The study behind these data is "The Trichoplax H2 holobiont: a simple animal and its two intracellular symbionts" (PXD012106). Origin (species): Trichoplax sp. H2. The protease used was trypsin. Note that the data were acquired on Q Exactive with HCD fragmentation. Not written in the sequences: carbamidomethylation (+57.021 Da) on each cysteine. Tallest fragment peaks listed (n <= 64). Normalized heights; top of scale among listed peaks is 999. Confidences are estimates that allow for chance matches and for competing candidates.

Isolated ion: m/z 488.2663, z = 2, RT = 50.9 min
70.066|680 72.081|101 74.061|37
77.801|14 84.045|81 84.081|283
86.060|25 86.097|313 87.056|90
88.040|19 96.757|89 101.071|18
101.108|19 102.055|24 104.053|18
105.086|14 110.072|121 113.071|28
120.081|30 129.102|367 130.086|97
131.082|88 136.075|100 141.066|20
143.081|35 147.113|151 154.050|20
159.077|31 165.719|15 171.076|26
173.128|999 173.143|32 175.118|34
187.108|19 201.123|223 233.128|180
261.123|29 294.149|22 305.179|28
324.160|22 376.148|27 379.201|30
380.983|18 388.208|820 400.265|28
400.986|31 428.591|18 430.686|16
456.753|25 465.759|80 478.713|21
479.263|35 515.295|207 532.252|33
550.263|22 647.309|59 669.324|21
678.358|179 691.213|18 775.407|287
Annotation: 147.11 y1+ | 400.27 y3+ | 515.30 y4+ | 678.36 y5+ | 775.41 y6+ | 388.21 y6++ | 201.12 b2+ | 129.10 y1-H2O+ | 130.09 y1-NH3+ | 379.20 y6-H2O++ | 173.13 a2+ | 479.26 prec-H2O++ | 233.13 PY-CO internal | 261.12 PY internal | 376.15 PYD internal | 532.25 PYDR internal | 70.07 imm. P | 84.08 imm. K-NH3 | 86.10 imm. L/I | 88.04 imm. D | 101.11 imm. K | 136.08 imm. Y
Candidate peptides: {"SLPYDRPK": 0.98}
Elemental formula: C44H70N12O13; Share of listed intensity explained: 78%; Protein match: Rieske domain-containing protein (TRIADDRAFT_59728, B3S697); Precursor neutral mass: 974.518 Da; Order not fixed by the main ion series: S1-L2, R6-P7